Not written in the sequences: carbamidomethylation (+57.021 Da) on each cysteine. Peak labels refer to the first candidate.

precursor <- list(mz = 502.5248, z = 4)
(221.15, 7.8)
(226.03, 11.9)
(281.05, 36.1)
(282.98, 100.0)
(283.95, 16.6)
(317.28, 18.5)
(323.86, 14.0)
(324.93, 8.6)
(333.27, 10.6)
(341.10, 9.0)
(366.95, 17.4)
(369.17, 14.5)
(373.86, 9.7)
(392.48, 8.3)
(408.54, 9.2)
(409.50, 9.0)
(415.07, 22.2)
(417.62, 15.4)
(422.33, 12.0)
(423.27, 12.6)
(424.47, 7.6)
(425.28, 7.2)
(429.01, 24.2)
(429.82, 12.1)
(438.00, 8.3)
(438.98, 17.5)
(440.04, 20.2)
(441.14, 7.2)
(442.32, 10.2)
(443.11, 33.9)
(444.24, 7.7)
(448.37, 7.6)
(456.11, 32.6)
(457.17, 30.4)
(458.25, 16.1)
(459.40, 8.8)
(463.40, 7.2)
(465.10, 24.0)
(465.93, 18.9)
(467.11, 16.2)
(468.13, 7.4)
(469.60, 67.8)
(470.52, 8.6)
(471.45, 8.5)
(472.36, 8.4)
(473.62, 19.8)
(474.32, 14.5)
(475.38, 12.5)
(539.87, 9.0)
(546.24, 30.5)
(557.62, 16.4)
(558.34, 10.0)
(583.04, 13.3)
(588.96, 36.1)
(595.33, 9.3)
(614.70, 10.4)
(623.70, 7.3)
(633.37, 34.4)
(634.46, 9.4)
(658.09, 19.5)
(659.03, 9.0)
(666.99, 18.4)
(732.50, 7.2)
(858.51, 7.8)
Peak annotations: y3 (423.27); y5 (633.37); y7 (858.51); y12++ (658.09); y15+++ (546.24); y16+++ (588.96); b10++ (539.87); b12++ (623.70); y11++ or b12-H2O++ (614.70); y5 iso1 (634.46)
Top hit: DQKPSHSLNAAPKPIFTR
Conf.: high
Mods: none
Monoisotopic mass: 2006.0698 Da
Precursor mass error: +0.2 ppm
Backbone bonds with an ion: 8 of 17
Organism: Trypanosoma cruzi
Observed mass: 2006.070 Da
Order taken from the database: D1-Q2, P4-H6, S7-A10, P14-I15, F16-R18

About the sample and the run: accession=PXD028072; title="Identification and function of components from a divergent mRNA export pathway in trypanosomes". Taxonomy: Trypanosoma cruzi Dm28c. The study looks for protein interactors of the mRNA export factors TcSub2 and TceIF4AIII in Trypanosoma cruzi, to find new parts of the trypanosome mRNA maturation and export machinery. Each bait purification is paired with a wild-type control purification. Enzymatic digestion was performed using trypsin. Spectrometer: LTQ Orbitrap XL ETD. Expect fragment mass errors of up to 0.5 m/z.